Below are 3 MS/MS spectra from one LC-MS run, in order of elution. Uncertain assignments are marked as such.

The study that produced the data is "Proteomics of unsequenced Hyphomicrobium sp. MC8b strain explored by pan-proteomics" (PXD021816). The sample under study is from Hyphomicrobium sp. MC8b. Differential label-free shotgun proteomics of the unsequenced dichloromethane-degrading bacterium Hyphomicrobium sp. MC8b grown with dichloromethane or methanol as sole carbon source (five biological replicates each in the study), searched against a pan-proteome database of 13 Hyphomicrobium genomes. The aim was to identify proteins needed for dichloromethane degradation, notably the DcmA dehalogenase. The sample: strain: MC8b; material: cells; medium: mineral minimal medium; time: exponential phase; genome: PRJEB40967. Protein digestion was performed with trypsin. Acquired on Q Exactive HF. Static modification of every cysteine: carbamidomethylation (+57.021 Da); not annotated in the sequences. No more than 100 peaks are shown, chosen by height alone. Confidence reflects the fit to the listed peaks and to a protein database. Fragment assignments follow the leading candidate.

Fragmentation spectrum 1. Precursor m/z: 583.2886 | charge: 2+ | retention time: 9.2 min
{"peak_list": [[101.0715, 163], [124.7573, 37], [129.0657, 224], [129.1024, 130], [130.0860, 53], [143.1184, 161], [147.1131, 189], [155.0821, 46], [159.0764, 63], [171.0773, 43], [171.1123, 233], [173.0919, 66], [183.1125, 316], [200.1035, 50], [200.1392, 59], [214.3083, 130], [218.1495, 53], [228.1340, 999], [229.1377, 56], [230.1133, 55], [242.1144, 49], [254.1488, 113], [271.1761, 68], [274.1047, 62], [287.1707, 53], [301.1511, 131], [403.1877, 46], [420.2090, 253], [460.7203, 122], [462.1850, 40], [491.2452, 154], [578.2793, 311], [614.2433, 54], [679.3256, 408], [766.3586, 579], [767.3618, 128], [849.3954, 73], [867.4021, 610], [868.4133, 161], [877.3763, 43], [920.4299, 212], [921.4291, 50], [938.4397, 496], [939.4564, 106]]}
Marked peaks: none made
Sequence: no confident match

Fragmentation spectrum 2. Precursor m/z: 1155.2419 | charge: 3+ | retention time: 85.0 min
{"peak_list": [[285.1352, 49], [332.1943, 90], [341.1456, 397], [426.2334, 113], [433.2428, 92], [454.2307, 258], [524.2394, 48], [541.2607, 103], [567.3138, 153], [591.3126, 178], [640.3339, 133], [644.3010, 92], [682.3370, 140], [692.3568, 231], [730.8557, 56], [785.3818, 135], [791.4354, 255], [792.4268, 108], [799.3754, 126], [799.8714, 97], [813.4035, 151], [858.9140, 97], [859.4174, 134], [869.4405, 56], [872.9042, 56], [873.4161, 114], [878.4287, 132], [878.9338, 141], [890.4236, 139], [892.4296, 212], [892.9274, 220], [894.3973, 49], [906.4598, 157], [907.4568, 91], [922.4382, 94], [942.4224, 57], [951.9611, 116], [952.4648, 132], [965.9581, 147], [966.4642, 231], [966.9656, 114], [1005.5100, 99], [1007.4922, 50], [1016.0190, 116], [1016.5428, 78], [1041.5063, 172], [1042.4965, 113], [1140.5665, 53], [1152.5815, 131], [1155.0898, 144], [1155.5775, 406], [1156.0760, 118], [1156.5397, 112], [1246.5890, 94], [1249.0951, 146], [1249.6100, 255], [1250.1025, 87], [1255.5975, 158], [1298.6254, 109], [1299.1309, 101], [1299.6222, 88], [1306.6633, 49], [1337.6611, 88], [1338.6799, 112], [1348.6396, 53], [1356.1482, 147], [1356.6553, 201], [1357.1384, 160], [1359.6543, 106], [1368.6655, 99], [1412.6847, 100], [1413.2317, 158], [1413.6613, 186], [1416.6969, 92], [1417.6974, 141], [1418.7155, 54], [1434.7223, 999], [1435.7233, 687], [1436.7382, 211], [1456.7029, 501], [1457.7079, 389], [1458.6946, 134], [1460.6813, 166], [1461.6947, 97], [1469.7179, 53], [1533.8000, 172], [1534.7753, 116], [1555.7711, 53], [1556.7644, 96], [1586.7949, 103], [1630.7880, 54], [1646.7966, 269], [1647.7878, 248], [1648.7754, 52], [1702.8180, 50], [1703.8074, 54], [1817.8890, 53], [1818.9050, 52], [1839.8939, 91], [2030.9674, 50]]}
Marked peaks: {"285.1352": "internal HF", "332.1943": "y3", "341.1456": "internal PEN", "433.2428": "y4", "454.2307": "internal PENL", "567.3138": "internal PENLI", "591.3126": "y6", "640.3339": "b6", "644.3010": "internal PGQFVD", "682.3370": "internal PENLID", "692.3568": "y7", "791.4354": "y8", "892.4296": "b17 2+", "892.9274": "b17 2+ 13C", "906.4598": "y9", "907.4568": "y9 13C", "965.9581": "b18 2+", "966.4642": "b18 2+ 13C", "966.9656": "b18 2+ 13C2", "1005.5100": "y10", "1007.4922": "b10-NH3", "1152.5815": "y11", "1246.5890": "b12", "1249.0951": "y24 2+", "1298.6254": "y25 2+", "1299.1309": "y25 2+ 13C", "1299.6222": "y25 2+ 13C2", "1337.6611": "y13", "1356.1482": "y26 2+", "1356.6553": "y26 2+ 13C", "1359.6543": "b13", "1412.6847": "y27 2+", "1416.6969": "y14-H2O", "1417.6974": "y14-NH3", "1434.7223": "y14", "1435.7233": "y14 13C", "1436.7382": "y14 13C2", "1456.7029": "b28-H2O 2+", "1533.8000": "y15", "1630.7880": "b31 2+", "1646.7966": "b16", "1647.7878": "b16 13C", "1817.8890": "y17", "1818.9050": "y17 13C"}
Sequence: VSPENLIDVGAEITADHFVPGQFVDVTGTTQGK and a sodium ion in place of a proton (+21.982 Da), position not fixed by the fragments, fairly high
Source protein: Large ribosomal subunit protein uL3 (rplC, A0A1I7NCT9)

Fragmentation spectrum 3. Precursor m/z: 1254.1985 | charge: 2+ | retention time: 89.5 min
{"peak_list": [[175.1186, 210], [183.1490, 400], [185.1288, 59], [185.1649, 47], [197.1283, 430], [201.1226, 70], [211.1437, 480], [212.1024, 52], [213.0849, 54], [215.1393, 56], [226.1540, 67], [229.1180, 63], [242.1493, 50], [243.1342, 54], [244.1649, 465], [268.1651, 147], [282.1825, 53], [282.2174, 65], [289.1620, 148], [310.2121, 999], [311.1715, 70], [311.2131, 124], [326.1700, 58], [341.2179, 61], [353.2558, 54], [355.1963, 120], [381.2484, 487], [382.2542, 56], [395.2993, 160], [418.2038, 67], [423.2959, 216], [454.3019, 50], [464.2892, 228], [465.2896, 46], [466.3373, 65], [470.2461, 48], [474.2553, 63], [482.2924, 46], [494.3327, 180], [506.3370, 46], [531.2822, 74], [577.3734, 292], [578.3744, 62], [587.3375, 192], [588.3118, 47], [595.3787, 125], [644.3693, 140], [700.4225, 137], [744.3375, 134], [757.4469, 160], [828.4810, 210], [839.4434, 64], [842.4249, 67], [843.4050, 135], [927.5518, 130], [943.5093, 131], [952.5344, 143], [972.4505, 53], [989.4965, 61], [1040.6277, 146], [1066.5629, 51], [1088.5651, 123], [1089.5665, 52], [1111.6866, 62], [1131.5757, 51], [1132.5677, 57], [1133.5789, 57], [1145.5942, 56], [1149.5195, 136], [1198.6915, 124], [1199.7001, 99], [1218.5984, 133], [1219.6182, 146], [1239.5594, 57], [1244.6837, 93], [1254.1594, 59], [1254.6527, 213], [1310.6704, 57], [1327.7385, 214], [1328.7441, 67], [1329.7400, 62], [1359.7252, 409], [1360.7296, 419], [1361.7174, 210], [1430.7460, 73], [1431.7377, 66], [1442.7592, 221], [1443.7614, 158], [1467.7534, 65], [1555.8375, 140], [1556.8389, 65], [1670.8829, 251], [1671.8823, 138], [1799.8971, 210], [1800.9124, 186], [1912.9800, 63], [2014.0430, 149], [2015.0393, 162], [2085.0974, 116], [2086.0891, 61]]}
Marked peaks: none made
Sequence: unassigned